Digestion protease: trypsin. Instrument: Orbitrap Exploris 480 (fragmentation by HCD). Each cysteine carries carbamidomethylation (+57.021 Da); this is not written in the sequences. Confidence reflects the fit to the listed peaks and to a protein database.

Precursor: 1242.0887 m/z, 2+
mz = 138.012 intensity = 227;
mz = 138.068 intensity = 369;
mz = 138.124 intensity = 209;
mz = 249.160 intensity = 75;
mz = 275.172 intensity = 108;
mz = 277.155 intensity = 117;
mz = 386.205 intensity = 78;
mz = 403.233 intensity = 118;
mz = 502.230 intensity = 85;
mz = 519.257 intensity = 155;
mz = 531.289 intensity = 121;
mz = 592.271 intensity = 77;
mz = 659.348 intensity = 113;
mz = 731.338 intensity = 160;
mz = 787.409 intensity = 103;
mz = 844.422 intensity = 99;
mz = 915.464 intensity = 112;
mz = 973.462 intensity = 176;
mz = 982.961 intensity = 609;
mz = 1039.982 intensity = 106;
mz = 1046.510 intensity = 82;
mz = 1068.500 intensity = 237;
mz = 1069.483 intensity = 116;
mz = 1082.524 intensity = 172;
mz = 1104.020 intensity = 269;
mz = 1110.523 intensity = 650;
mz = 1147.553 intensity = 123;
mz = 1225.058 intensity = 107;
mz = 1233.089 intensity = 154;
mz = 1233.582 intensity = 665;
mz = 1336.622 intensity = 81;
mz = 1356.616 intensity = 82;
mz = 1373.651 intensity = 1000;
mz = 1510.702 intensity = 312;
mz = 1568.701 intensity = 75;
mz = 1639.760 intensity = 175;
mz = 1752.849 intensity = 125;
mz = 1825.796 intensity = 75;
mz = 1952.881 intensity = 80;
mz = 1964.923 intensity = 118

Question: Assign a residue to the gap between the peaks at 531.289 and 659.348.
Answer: Taking the difference yields 128.059, in agreement with glutamine (Q), residue mass 128.059.

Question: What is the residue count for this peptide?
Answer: Residues: 21.

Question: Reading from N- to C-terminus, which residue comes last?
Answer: It is lysine (K).

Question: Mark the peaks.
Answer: y11 at 1373.65; parent-NH3^2 at 1233.58; b10 at 1110.52; y16^2 at 982.96; y12 at 1510.70; y19^2 at 1104.02; y18^2 at 1068.50; b9 at 973.46; y13 at 1639.76; a10 at 1082.52; b7 at 731.34; b5 at 519.26; parent-H2O^2 at 1233.09; y14 at 1752.85; y9 at 1147.55; y4 at 531.29; y16 at 1964.92; y3 at 403.23; b2 at 277.16; y5 at 659.35; y7 at 915.46; y2 at 275.17; y17^2 at 1039.98; y6 at 787.41; b8 at 844.42; b5-NH3 at 502.23; y11-NH3 at 1356.62; y8 at 1046.51; b12 at 1336.62; b17 at 1952.88; y3-NH3 at 386.21; int(PDIEH) at 592.27; b14 at 1568.70; a2 at 249.16

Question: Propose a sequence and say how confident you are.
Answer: YLAGNPDIEHPETMQQQQQQK
Conf.: 99%
Other contenders: n/a

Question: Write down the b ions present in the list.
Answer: b2, b5, b7, b8, b9, b10, b12, b14 and b17.

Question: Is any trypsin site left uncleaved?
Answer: Missed sites: 0.